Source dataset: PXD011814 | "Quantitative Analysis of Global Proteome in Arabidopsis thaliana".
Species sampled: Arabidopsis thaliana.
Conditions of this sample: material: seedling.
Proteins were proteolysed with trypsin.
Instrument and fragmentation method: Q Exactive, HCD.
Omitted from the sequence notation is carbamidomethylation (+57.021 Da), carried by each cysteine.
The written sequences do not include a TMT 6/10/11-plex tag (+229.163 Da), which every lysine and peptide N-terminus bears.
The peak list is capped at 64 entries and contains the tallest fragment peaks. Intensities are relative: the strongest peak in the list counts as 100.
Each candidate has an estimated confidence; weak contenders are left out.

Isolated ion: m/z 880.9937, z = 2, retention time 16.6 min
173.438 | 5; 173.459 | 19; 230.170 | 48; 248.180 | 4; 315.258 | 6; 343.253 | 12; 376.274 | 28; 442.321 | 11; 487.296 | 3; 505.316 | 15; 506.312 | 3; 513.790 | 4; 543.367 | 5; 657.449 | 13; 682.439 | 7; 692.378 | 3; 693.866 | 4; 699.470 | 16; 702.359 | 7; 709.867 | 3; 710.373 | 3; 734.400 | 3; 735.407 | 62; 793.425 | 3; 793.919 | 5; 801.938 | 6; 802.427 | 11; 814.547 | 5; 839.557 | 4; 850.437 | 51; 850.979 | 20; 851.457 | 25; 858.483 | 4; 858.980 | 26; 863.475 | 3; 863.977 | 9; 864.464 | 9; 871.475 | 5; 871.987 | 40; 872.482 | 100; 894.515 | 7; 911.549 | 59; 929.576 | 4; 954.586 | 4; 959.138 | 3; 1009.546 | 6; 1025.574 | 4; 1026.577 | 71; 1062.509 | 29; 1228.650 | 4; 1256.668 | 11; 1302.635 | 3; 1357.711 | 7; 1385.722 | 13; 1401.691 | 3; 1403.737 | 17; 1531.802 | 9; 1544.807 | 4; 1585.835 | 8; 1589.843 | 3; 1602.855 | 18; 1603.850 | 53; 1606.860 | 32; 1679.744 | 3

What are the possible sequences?
  LVTRPDDTEEK 0.99

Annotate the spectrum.
230.170 = cleaved tag, 315.258 = a1, 343.253 = b1, 376.274 = y1, 442.321 = b2, 505.316 = y2, 513.790 = b7++, 543.367 = b3, 682.439 = b4-NH3, 699.470 = b4, 709.867 = y10++, 710.373 = y10++ isotope, 735.407 = y4, 850.437 = y5, 871.987 = precursor-H2O++, 872.482 = precursor-NH3++, 894.515 = b6-NH3, 911.549 = b6, 1009.546 = b7-NH3, 1026.577 = b7, 1062.509 = y7, 1256.668 = b9, 1302.635 = y9-NH3, 1357.711 = a10, 1385.722 = b10, 1401.691 = y10-NH3

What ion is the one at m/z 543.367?
That peak, m/z 543.367, is b3: the first 3 residues (LVT), charge 1+.

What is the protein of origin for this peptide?
Adenylate kinase 5, chloroplastic (At5g35170, Q8VYL1), residues 229 to 239 (shared; other genes: 3).

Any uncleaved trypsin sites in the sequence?
No.

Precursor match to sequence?
Computed m/z 880.9934, giving +0.4 ppm error.